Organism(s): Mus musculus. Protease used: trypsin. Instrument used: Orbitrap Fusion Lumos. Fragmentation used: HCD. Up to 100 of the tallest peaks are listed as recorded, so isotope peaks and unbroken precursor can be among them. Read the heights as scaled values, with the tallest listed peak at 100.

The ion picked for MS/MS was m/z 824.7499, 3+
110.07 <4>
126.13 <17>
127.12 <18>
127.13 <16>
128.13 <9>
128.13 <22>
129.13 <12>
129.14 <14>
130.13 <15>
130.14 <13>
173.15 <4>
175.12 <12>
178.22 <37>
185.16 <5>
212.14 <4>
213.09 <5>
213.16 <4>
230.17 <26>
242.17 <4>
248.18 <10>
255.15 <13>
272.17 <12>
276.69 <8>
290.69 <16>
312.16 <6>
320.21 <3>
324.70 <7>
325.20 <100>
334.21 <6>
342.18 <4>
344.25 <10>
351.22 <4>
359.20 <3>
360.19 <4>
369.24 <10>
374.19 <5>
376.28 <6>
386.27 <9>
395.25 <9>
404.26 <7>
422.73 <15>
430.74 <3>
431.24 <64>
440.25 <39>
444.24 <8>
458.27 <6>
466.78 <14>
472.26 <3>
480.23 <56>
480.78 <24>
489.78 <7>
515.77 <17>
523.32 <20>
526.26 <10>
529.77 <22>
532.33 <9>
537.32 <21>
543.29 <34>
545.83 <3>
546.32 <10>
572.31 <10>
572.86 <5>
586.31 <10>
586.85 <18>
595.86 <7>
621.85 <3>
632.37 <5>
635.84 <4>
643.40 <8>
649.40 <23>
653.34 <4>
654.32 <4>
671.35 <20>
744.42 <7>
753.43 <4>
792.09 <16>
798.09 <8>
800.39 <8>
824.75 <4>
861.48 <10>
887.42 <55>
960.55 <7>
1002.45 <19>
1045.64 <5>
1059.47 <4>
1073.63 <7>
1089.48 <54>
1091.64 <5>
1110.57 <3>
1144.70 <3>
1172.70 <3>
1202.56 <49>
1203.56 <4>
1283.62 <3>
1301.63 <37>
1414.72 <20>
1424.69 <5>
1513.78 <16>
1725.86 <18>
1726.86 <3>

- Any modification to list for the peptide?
  Yes, the following: a TMT 6/10/11-plex tag on the N-terminus and phosphorylation on S4.

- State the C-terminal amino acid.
  It is arginine (R).

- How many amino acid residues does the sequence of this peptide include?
  Residues: 20.

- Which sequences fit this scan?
  (tmt)-RPPS(ph)PDVIVLSDSEQPSSPR
Posterior probability: 0.99
Lower-ranked matches: -

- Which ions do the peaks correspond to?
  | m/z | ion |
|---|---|
| 126.13 | reporter ion |
| 127.12 | reporter ion |
| 127.13 | reporter ion |
| 128.13 | reporter ion |
| 128.13 | reporter ion |
| 129.13 | reporter ion |
| 129.14 | reporter ion |
| 130.13 | reporter ion |
| 130.14 | reporter ion |
| 175.12 | y1 |
| 185.16 | VI-CO internal |
| 213.09 | PD internal |
| 213.16 | VI internal |
| 230.17 | cleaved tag |
| 242.17 | b2^2 |
| 255.15 | y2-NH3 |
| 272.17 | y2 |
| 290.69 | b3^2 |
| 312.16 | PDV internal |
| 325.20 | b4-H3PO4^2 |
| 342.18 | y3-NH3 |
| 359.20 | y3 |
| 374.19 | b4^2 |
| 386.27 | b1 |
| 431.24 | b6-H3PO4^2 |
| 480.23 | b6^2 |
| 480.78 | b7-H3PO4^2 |
| 526.26 | y5-NH3 |
| 529.77 | b7^2 |
| 537.32 | b8-H3PO4^2 |
| 543.29 | y5 |
| 586.31 | b8^2 |
| 586.85 | b9-H3PO4^2 |
| 635.84 | b9^2 |
| 643.40 | b10-H3PO4^2 |
| 649.40 | b4-H3PO4 |
| 653.34 | y6-H2O |
| 654.32 | y6-NH3 |
| 671.35 | y6 |
| 744.42 | b12-H3PO4^2 |
| 792.09 | parent-H3PO4^3 |
| 800.39 | y7 |
| 824.75 | parent^3 |
| 861.48 | b6-H3PO4 |
| 887.42 | y8 |
| 960.55 | b7-H3PO4 |
| 1002.45 | y9 |
| 1073.63 | b8-H3PO4 |
| 1089.48 | y10 |
| 1172.70 | b9-H3PO4 |
| 1202.56 | y11 |
| 1203.56 | y11 M+1 |
| 1283.62 | y12-H2O |
| 1301.63 | y12 |
| 1414.72 | y13 |
| 1513.78 | y14 |
| 1725.86 | y16 |
| 1726.86 | y16 M+1 |

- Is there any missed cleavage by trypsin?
  No.

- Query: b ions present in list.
  b1, b2, b3, b4, b6, b7, b8 and b9.

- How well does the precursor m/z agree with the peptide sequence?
  Against the calculated m/z of 824.7493, the error is +0.7 ppm.

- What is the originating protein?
  Transcriptional repressor p66 alpha (Gatad2a, Q8CHY6), residues 93 to 112.